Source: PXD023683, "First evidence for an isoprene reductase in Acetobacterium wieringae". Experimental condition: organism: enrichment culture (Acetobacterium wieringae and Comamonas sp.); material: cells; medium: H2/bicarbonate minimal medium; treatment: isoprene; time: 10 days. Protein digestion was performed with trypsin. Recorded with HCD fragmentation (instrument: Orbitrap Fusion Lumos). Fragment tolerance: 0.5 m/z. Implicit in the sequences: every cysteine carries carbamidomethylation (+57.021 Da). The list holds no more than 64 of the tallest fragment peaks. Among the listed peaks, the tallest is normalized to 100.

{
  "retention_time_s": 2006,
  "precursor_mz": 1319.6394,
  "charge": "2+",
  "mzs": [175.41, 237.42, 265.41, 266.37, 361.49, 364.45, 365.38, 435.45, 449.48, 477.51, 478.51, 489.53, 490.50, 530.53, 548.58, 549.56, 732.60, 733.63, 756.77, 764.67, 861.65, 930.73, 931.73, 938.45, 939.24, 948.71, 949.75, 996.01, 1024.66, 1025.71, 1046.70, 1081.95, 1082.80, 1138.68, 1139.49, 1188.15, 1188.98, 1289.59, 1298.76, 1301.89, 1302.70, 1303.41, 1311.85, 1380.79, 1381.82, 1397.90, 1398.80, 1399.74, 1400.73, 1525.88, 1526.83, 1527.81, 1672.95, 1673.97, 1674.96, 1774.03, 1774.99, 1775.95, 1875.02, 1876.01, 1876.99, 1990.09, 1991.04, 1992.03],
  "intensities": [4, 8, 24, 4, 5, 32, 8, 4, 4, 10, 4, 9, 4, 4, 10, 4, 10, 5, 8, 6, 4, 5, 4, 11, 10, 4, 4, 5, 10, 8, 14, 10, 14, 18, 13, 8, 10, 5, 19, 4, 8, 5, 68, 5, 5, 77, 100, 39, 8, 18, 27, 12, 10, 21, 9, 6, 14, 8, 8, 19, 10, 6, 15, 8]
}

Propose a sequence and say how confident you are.
TYVIATDTTFKPFEYENEKGER
Confidence: almost certain, 99%
Could also be: n/a

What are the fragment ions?
1397.90 = y11, 364.45 = b3, 265.41 = b2, 1525.88 = y12, 938.45 = y15²⁺, 1672.95 = y13, 1024.66 = y8, 732.60 = y6, 548.58 = b5, 477.51 = b4, 1081.95 = y18²⁺, 489.53 = y4, 365.38 = b3+i, 237.42 = a2, 1025.71 = y8+i, 1875.02 = y15, 1774.03 = y14, 764.67 = b7, 1990.09 = y16, 733.63 = y6+i, 361.49 = y3, 1380.79 = y11-NH3, 1381.82 = y11-NH3+i, 549.56 = b5+i, 530.53 = b5-H2O, 948.71 = b9-H2O, 861.65 = y7, 175.41 = y1, 478.51 = b4+i, 449.48 = a4, 490.50 = y4+i

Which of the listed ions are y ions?
y1, y3, y4, y6, y7, y8, y11, y12, y13, y14, y15, y16 and y18.

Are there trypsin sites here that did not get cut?
The number of missed sites is 1: after K19.